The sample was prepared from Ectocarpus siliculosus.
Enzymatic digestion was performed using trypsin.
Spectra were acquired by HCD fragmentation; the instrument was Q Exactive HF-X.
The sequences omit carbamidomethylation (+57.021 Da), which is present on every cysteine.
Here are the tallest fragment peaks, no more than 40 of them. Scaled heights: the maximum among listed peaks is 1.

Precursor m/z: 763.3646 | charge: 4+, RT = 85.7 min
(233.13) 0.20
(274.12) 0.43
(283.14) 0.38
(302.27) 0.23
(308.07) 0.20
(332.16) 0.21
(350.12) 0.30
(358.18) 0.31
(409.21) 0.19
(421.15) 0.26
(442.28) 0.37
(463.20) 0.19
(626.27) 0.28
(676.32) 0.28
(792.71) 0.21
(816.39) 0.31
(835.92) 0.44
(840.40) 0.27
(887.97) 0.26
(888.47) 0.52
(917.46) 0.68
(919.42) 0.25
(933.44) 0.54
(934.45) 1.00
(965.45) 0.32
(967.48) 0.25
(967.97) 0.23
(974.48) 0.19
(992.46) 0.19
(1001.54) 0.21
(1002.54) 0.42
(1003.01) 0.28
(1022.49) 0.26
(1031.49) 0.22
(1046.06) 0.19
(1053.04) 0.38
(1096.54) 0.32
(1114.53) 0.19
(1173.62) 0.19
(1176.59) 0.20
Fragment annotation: 274.12 b2, 409.21 y3, 421.15 b3, 676.32 b6, 965.45 y16(2+), 992.46 y9, 1114.53 y19(2+)
Sequence: ICM(+15.99)LAAFGQITQHFTHWNDPSGIFDK (probable, 90%)
PTMs: oxidation on M3
Elemental formula: C138H200N36O39S2
Monoisotopic mass: 3049.4215 Da
Mass error: +2.6 ppm
Explained intensity: 15%
Bonds covered: 7 of 25
Species: Ectocarpus siliculosus
Neutral mass: 3049.429 Da
Stretches of unproven order: I1-C2, L4-A6, G8-I10, T11-W17, N18-I23, F24-K26